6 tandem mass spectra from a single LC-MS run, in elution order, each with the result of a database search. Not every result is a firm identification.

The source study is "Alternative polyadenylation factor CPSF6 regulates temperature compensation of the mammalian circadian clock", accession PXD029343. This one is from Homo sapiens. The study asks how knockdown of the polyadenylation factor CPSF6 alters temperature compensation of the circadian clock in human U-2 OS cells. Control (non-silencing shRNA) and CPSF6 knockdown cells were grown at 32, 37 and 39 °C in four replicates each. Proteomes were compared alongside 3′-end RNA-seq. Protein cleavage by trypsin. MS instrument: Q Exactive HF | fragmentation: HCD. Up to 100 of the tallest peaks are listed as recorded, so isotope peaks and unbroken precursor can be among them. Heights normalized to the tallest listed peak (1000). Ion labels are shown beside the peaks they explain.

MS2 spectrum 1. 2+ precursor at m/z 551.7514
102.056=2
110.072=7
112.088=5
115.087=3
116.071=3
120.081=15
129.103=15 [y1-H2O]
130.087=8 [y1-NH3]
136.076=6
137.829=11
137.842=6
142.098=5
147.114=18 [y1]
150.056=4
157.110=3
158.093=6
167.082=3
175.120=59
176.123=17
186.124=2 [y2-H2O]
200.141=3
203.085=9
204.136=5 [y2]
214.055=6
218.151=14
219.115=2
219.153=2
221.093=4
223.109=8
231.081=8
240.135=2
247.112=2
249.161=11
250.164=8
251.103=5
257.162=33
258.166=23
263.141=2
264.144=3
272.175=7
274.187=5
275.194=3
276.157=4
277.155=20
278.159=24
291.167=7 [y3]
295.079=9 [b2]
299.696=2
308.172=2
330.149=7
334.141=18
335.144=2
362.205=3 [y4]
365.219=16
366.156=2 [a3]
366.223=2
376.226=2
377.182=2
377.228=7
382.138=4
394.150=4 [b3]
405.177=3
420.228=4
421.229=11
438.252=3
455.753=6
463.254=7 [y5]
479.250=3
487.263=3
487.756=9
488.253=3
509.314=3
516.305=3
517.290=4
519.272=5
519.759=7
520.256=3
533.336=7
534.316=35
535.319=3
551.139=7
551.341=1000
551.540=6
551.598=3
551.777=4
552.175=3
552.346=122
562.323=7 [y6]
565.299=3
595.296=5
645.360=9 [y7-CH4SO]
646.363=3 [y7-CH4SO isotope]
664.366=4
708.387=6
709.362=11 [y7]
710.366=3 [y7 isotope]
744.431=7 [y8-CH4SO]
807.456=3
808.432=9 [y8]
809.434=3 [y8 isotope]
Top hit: MM[Dioxidation]VM[Oxidation]VTASGK 0.25; alternatively M[Dioxidation]MVM[Oxidation]VTASGK 0.15

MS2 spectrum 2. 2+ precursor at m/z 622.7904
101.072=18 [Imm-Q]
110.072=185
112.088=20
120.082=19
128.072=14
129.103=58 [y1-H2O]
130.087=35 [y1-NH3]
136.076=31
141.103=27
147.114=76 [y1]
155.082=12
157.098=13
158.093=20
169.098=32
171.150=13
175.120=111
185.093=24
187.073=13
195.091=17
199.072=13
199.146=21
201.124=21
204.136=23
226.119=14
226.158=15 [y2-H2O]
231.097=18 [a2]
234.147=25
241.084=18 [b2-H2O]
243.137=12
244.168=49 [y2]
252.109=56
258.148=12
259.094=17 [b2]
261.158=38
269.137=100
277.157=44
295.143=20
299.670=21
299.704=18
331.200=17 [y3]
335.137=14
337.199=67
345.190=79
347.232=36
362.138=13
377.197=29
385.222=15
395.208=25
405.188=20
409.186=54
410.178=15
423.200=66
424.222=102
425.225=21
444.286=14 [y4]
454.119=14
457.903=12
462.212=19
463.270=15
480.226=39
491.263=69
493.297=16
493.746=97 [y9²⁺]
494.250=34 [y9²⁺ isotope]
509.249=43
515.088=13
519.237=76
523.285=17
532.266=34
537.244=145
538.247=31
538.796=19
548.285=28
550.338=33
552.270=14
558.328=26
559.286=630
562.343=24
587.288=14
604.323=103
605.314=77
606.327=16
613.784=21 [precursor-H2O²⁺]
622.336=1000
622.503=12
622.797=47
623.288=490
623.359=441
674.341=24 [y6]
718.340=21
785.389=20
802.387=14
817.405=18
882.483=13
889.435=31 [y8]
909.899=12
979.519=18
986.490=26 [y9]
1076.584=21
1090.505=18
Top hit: EEPSQN[Deamidated]DISPK 0.85
Error: +7.6 ppm
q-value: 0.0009

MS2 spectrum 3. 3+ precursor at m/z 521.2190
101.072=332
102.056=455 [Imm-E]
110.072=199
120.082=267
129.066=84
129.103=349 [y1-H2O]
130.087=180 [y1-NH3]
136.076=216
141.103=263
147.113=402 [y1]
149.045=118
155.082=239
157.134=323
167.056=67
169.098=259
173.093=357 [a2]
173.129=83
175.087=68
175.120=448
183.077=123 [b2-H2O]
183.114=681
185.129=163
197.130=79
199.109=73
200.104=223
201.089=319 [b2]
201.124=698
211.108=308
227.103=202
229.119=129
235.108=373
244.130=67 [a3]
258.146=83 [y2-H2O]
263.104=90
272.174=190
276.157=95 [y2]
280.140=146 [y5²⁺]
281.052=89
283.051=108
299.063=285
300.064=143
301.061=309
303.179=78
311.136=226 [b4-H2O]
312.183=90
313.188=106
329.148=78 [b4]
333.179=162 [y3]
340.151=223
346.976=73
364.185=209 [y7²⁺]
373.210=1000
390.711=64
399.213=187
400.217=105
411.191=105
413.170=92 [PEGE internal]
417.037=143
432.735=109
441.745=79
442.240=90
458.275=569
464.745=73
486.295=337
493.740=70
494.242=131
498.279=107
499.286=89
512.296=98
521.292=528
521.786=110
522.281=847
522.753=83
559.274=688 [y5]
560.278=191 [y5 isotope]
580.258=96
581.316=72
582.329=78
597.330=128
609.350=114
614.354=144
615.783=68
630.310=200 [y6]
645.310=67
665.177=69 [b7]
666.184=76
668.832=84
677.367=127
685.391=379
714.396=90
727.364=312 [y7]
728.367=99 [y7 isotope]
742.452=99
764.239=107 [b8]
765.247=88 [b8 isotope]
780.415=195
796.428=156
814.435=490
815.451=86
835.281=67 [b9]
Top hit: AEAGPEGVAPAPEGEK plus an iron(III) ion in place of three protons (+52.911 Da), site not determined 0.90

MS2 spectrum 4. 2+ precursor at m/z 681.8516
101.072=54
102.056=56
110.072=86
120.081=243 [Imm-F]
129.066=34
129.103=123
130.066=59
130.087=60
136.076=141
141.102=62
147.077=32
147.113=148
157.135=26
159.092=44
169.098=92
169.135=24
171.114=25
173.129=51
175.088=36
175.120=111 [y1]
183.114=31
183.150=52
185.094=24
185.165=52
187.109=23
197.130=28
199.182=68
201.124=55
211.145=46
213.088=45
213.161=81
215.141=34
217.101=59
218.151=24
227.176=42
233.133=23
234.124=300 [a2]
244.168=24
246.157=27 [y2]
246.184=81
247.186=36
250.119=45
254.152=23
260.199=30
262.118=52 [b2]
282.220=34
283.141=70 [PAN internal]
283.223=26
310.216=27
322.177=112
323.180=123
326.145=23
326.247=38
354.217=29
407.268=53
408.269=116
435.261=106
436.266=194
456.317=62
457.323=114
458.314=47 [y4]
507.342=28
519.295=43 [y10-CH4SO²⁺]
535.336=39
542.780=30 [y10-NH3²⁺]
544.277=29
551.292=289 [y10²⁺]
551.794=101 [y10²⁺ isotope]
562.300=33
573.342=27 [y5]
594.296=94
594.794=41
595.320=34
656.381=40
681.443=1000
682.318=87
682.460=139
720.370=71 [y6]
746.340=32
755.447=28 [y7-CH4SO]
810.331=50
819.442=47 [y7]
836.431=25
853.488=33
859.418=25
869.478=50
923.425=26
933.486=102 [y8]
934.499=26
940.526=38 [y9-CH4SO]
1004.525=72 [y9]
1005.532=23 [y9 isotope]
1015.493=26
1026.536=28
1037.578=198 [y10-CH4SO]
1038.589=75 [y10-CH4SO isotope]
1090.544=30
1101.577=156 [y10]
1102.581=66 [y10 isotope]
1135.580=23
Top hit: NFPANVM[Oxidation]DVIAR 0.99
Error: +9.1 ppm
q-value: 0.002

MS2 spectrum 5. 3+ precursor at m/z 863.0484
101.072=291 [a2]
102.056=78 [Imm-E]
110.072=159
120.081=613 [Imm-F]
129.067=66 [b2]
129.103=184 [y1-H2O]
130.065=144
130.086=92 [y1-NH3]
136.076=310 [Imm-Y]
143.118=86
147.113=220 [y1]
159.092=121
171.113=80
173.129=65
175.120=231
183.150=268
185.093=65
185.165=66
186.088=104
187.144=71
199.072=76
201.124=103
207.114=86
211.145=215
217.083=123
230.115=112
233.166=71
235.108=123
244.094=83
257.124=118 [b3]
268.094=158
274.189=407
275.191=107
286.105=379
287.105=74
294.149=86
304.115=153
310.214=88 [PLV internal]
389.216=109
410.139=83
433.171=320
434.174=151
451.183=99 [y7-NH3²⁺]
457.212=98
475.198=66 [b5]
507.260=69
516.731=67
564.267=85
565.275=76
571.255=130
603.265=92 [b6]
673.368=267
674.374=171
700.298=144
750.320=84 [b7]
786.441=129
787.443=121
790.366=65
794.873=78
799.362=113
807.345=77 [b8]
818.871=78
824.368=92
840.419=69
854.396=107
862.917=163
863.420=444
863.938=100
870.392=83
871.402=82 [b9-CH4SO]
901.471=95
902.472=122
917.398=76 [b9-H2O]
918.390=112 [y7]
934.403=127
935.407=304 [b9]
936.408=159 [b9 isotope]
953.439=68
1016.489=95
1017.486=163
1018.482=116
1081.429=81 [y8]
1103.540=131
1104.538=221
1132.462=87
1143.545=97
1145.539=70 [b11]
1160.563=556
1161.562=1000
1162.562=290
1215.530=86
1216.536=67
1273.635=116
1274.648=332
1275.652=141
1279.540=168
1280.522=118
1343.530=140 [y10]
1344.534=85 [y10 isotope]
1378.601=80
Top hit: GAQAM[Oxidation]QFGQPLVFDM[Dioxidation]AYENYMK 0.75; alternatively GAQAM[Oxidation]QFGQPLVFDMAYENYM[Dioxidation]K 0.10

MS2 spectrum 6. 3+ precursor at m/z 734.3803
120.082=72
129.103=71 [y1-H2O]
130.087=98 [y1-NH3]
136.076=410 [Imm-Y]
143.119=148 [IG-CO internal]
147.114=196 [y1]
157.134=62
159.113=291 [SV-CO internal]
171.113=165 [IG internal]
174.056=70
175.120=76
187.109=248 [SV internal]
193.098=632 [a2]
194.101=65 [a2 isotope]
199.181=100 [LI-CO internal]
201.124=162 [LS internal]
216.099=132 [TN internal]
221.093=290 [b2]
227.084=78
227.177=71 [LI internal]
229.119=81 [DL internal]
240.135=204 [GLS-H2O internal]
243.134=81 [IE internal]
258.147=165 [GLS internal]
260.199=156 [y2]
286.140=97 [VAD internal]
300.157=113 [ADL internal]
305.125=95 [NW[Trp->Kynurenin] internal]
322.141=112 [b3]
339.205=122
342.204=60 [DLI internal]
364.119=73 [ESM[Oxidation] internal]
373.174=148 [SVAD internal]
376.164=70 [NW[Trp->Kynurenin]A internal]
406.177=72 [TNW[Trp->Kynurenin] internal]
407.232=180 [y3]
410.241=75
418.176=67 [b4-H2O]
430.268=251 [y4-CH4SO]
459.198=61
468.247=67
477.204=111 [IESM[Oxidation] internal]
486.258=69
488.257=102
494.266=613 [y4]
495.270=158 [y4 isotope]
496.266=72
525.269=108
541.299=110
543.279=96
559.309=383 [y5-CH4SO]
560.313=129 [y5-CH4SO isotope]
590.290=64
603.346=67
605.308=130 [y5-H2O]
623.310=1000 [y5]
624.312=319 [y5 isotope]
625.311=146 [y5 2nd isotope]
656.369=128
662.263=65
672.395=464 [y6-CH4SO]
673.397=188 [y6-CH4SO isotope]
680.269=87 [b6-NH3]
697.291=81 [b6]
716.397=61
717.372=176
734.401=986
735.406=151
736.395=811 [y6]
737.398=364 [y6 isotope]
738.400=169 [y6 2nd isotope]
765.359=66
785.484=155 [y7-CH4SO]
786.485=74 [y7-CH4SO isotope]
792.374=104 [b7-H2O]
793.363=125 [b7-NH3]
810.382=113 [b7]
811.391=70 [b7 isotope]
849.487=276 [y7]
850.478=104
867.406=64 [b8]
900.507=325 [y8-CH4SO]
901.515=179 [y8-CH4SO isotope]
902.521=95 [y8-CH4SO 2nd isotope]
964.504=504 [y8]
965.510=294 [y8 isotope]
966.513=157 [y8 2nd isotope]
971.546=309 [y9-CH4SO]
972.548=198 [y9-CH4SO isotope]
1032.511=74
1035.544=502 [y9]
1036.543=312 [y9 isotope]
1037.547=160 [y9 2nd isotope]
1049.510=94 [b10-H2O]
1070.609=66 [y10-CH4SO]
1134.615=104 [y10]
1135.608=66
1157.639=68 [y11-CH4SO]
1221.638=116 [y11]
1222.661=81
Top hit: GYTNW[Trp->Kynurenin]AIGLSVADLIESM[Oxidation]LK 0.90
Error: +4.8 ppm
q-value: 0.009